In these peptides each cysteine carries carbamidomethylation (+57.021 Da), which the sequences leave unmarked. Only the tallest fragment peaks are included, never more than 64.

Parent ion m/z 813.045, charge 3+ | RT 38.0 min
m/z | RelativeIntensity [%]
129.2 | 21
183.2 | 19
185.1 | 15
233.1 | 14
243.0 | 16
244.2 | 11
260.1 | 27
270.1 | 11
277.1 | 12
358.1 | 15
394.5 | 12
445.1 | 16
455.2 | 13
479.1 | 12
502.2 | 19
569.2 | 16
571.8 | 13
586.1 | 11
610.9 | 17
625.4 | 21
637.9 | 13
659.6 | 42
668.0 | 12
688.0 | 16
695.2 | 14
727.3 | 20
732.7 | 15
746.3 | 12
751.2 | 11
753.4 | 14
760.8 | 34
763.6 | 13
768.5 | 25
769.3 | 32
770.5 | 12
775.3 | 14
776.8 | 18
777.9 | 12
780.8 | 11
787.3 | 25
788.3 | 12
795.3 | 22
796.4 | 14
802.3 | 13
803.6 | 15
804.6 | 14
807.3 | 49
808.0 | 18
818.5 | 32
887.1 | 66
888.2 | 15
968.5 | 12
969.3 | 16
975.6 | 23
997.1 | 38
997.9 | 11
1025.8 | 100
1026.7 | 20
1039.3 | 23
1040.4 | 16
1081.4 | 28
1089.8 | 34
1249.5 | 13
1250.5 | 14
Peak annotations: b2 at 260.1, y2-H2O at 270.1, y6++ at 394.5, b4 or y7++ at 445.1, b5 at 502.2, b10++ at 610.9, y12++ or y6-H2O at 769.3, b13++ at 775.3, y6 at 787.3, y6 iso1 at 788.3, b7 at 802.3, parent-H2O+++ at 807.3, y13++ at 818.5, y14++ at 887.1, y15++ at 968.5, y8 at 975.6, y16++ at 997.1, y17++ at 1025.8, y18++ at 1089.8
Sequence: [Formyl]-ACQGGYHVYRLESTPQCNLR
Confidence in the match: 85%
Other possibilities: none
PTMs: formylation on the N-terminus
Monoisotopic mass: 2436.1063 Da
Bonds covered: 10 of 19
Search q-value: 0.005

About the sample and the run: This one is from Sus scrofa domesticus. Recorded for this sample: strain: Duroc; material: seminal plasma extracellular vesicles; method: nano-LC C18, Orbitrap Fusion Lumos, positive mode, data-dependent acquisition. Digested with trypsin. Tandem mass spectra were obtained by HCD. Expect fragment mass errors of up to 0.5 m/z.